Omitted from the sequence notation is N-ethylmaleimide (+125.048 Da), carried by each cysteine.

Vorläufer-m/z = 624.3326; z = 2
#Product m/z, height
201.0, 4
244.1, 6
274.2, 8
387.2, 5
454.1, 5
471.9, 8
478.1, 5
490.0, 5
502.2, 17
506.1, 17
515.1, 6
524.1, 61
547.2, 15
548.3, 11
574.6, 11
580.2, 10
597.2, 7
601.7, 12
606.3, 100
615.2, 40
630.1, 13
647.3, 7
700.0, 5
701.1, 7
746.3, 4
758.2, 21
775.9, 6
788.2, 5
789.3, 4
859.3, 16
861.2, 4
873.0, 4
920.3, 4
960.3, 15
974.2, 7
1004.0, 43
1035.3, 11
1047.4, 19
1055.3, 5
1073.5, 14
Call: SLSTTQQDLVR
Match probability: 0.99
Close rivals: none close
Modifications: none | Chemical formula: C51H90N16O20 | Calculated mass: 1246.6517 Da | Error: -0.9 ppm | Matched intensity: 47% | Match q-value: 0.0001 | Measured neutral mass: 1246.651 Da
Peaks accounted for: 201.0 b2, 274.2 y2, 387.2 y3, 471.9 b5-18 or y8-18^2, 490.0 b5, 502.2 y4, 524.1 y9^2, 615.2 precursor-18^2, 630.1 y5, 746.3 b7, 758.2 y6, 859.3 y7, 861.2 b8, 960.3 y8, 974.2 b9, 1047.4 y9, 1055.3 b10-18, 1073.5 b10

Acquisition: The proteins were cleaved with trypsin. MS/MS on Orbitrap Fusion Lumos, fragmentation by CID. Fragment masses are of low resolution, good to about 0.5 m/z.